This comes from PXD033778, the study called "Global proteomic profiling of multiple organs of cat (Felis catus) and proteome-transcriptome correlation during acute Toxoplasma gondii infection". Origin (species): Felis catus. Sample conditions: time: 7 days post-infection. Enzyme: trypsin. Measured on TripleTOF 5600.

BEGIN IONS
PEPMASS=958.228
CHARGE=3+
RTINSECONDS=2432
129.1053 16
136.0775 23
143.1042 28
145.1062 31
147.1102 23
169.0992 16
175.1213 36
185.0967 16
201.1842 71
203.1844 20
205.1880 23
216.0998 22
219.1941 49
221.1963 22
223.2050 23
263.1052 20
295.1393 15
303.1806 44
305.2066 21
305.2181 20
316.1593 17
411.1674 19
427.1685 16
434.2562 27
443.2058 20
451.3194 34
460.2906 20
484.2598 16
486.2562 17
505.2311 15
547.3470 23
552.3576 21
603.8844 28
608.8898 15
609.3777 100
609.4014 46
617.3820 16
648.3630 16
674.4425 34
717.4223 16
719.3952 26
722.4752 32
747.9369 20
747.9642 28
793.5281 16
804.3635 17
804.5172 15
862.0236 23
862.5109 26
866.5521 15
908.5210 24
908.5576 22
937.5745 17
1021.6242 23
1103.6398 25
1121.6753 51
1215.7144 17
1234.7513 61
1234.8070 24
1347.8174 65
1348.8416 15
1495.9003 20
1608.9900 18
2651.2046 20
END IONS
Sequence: [iTRAQ8plex]-EK[iTRAQ8plex]APSIIFIDELDAIGTK[iTRAQ8plex] [0.99]
Mods: an iTRAQ 8-plex tag on the N-terminus, an iTRAQ 8-plex tag on K2 and an iTRAQ 8-plex tag on K18
Molecular formula: C110[13C]21H218N29[15N]3O38
Share of listed intensity explained: 31%
Backbone bonds with an ion: 14 of 17
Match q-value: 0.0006
Protein match: AAA+ ATPase domain-containing protein (PSMC3, A0ABI7ZBW6)
Protein positions: 277-294
Neutral mass: 2871.662 Da
Fragment annotation: 434.26 b(1), 451.32 y(1), 460.29 b(3)-H2O²⁺, 505.23 int. FIDE, 552.36 y(2), 608.89 b(6)-H2O²⁺, 609.38 y(3), 722.48 y(4), 747.96 b(8)²⁺, 804.52 b(9)²⁺, 862.02 b(10)²⁺, 866.55 b(2), 908.52 y(6), 937.57 b(3), 1021.62 y(7), 1121.68 b(5), 1234.75 b(6)